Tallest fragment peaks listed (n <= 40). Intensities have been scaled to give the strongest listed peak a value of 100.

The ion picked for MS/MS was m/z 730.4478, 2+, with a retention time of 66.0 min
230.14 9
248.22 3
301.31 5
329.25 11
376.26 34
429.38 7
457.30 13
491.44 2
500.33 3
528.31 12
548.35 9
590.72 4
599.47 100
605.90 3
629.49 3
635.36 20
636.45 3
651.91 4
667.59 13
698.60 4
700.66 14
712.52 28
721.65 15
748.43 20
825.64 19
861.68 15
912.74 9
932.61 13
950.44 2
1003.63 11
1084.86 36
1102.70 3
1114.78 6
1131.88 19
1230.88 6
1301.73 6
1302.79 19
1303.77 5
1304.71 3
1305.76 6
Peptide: (tmt)-VQAAILSGDK(tmt) [confident, 99%]
Modified residues: a TMT 6/10/11-plex tag on the N-terminus and a TMT 6/10/11-plex tag on K10; Theoretical neutral mass: 1458.8812 Da; Mass error: -0.1 ppm; Cleavages seen: 9 of 9; From protein: Heat shock cognate 71 kDa protein (HSPA8, P11142); Species: Homo sapiens; Observed mass: 1458.881 Da; Specificity: one end was not made by the enzyme; Residues whose order the peaks leave open: none
Peak labels:
  301.31 a1
  329.25 b1
  376.26 y1
  429.38 a2
  457.30 b2
  491.44 y2
  500.33 a3
  528.31 b3
  548.35 y3
  599.47 b4
  635.36 y4
  636.45 y4 isotope
  712.52 b5
  721.65 prec-H2O 2+
  748.43 y5
  825.64 b6
  861.68 y6
  912.74 b7
  932.61 y7
  1003.63 y8
  1084.86 b9
  1114.78 y9-NH3
  1131.88 y9

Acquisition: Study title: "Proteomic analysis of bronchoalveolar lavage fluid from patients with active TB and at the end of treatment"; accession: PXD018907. Organism: Homo sapiens. BALF supernatant filtered, concentrated, albumin/IgG depleted, acetone precipitated, FASP trypsin digestion, TMT 10-plex labelling, pooled, C18 StageTip high-pH fractionation (10 fractions); nanoLC C18, Orbitrap Fusion Lumos, positive DDA SPS-MS3. The sample: material: bronchoalveolar lavage fluid supernatant; mixed groups: active TB pretreatment and end of treatment in one TMT set; extract: albumin and IgG depleted, C18 StageTip fractionated peptides; fraction: fraction 6. Enzyme used for proteolysis: trypsin. Measured on Orbitrap Fusion Lumos (CID). The fragment scans are low resolution (about ±0.5 m/z).